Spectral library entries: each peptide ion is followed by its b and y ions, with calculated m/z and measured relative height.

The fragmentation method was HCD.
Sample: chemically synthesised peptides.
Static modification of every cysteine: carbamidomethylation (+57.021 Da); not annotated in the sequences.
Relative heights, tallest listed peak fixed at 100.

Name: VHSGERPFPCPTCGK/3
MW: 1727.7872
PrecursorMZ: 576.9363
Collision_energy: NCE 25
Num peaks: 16
147.113 3 y1
204.134 3 y2
237.135 31 b2
324.167 2 b3
333.670 1 b6^2
364.165 3 y3
410.178 2 y7^2
455.730 1 b8^2
562.265 5 y5
584.272 2 b10^2
674.810 1 y11^2
703.321 11 y12^2
746.837 100 y13^2
791.848 1 b14^2
815.367 4 y14^2
819.349 3 y7

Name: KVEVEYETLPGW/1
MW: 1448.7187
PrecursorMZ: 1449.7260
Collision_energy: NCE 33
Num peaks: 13
205.097 3 y1
228.171 5 b2
262.119 5 y2
357.213 25 b3
359.171 50 y3
456.282 27 b4
472.255 8 y4
585.324 47 b5
748.388 40 b6
877.430 52 b7
978.478 71 b8
1091.562 100 b9
1188.615 3 b10

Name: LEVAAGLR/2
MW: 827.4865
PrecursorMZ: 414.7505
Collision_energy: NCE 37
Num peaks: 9
175.119 48 y1
243.134 69 b2
288.203 2 y2
342.202 3 b3
345.224 17 y3
416.262 40 y4
487.299 84 y5
586.367 100 y6
715.410 28 y7

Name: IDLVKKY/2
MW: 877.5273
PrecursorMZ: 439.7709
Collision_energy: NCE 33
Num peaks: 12
182.081 30 y1
229.118 100 b2
310.176 71 y2
325.715 22 y5^2
342.202 21 b3
383.229 25 y6^2
438.271 75 y3
441.271 3 b4
537.340 30 y4
650.424 35 y5
697.461 1 b6
765.451 62 y6

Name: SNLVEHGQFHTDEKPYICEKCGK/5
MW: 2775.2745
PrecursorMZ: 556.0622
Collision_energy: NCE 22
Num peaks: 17
202.082 100 b2
315.166 27 b3
385.516 10 y9^3
414.235 7 b4
471.228 43 y11^3
543.253 10 y13^3
577.770 30 y9^2
588.940 3 y14^3
625.799 3 b11^2
637.962 7 y15^3
683.313 43 b12^2
699.656 7 y17^3
706.339 3 y11^2
745.342 7 y18^3
788.356 10 y19^3
811.882 3 b14^2
814.376 7 y13^2

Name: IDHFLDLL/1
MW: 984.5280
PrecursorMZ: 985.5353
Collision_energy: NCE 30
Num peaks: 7
366.177 100 b3
513.246 88 b4
626.330 39 b5
741.357 85 b6
757.424 9 y6
854.441 27 b7
872.451 6 y7

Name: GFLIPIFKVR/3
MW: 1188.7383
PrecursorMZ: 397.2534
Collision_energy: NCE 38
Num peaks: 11
175.119 20 y1
205.097 11 b2
274.187 7 y2
275.179 2 y4^2
318.181 2 b3
331.721 4 y5^2
380.247 29 y6^2
402.282 18 y3
549.351 100 y4
662.435 43 y5
759.488 59 y6

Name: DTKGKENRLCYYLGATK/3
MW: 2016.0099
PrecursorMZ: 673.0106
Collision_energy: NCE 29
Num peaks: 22
147.113 39 y1
217.082 12 b2
248.160 23 y2
319.198 4 y3
376.219 12 y4
402.198 7 b4
465.244 3 b8^2
489.303 5 y5
530.293 3 b5
601.801 4 b10^2
679.848 17 y11^2
683.333 5 b11^2
744.369 17 y12^2
764.864 8 b12^2
808.417 12 y13^2
815.430 7 y7
821.406 12 b13^2
836.927 100 y14^2
849.917 11 b14^2
885.436 19 b15^2
900.975 18 y15^2
935.959 7 b16^2

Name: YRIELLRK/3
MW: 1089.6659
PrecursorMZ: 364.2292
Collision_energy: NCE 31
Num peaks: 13
147.113 9 y1
208.653 4 y3^2
265.195 12 y4^2
281.653 3 b4^2
303.214 28 y2
320.172 100 b2
416.298 89 y3
433.256 29 b3
464.309 27 y7^2
529.382 55 y4
562.298 77 b4
658.425 15 y5
675.382 8 b5

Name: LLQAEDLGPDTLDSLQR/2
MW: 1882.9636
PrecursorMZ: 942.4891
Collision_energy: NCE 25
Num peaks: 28
175.119 6 y1
227.175 7 b2
303.178 6 y2
355.234 20 b3
416.262 3 y3
426.271 9 b4
503.294 12 y4
555.314 8 b5
607.822 1 y11^2
618.321 10 y5
670.341 22 b6
731.405 6 y6
783.425 18 b7
829.405 17 y15^2
832.452 7 y7
840.446 15 b8
885.947 3 y16^2
947.479 2 y8
1044.532 55 y9
1101.553 100 y10
1153.573 1 b11
1214.638 21 y11
1266.658 2 b12
1329.664 25 y12
1381.685 1 b13
1458.707 15 y13
1529.744 19 y14
1657.803 2 y15